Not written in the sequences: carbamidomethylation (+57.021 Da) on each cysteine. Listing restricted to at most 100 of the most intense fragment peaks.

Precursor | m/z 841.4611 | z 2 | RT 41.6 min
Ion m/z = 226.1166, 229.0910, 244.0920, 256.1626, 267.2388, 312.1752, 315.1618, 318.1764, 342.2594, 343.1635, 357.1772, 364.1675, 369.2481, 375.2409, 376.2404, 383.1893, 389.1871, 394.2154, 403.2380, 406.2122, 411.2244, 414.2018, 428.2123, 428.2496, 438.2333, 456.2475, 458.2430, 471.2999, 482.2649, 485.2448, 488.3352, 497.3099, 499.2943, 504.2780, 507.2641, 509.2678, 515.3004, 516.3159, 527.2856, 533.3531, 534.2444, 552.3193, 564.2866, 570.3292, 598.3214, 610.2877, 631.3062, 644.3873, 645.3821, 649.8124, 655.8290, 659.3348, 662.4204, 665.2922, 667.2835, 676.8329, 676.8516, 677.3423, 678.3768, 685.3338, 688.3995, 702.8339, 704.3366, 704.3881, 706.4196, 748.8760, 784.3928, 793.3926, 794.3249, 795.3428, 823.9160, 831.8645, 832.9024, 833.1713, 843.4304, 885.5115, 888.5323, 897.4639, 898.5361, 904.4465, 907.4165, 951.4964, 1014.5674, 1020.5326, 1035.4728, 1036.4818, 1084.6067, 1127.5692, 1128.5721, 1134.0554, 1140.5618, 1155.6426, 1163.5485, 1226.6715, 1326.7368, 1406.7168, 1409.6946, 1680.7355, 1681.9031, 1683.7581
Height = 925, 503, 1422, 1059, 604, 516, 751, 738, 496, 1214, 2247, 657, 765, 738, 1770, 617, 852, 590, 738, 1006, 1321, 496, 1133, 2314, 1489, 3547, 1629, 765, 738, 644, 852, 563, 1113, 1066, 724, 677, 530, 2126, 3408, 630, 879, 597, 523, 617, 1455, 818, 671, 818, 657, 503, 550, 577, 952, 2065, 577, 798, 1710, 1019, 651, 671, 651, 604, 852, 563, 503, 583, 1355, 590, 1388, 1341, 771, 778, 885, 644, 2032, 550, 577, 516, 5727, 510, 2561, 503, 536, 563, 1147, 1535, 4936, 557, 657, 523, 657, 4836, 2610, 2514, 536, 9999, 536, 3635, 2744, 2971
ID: LGDAVAAGEPLALIESR (0.90)
PTMs: none; Elemental formula: C73H124N20O25; Theoretical neutral mass: 1680.9046 Da; Precursor mass error: +1.8 ppm; Explained intensity: 32%; Cleavages seen: 7 of 16; Measured neutral mass: 1680.908 Da; Order taken from the database: L1-A4, G8-E9, P10-L11, A12-L13, I14-R17
Explained peaks: 244.0920 = internal GDA, 343.1635 = internal GDAV, 357.1772 = b4, 411.2244 = internal EPLA, 428.2496 = a5, 438.2333 = b5-H2O, 456.2475 = b5, 504.2780 = y4, 509.2678 = b6-H2O, 527.2856 = b6, 570.3292 = a7, 598.3214 = b7, 688.3995 = y6, 784.3928 = b9, 898.5361 = y8, 1084.6067 = y10, 1155.6426 = y11, 1226.6715 = y12
Another precursor seems to contribute: LAAFLQQLEMESNGK (2+), giving 318.1764 = y3, 403.2380 = b4, 516.3159 = b5, 665.2922 = y6, 907.4165 = y8, 1014.5674 = b9

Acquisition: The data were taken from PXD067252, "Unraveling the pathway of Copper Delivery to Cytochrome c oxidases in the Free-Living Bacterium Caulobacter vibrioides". The biological material was derived from Caulobacter vibrioides NA1000. Digestion protease: trypsin. Spectra from timsTOF Pro.